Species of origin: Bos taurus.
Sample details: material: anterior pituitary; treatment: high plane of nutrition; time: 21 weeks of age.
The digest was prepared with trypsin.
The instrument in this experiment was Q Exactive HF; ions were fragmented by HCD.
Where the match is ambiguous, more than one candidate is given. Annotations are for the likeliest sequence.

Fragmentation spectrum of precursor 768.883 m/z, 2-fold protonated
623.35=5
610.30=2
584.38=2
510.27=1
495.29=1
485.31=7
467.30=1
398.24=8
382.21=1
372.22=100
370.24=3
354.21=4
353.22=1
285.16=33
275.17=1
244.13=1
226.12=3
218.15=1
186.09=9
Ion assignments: y11 2+ (610.30)
Peptide matches:
- LGFPGAQDLANMFR: 60%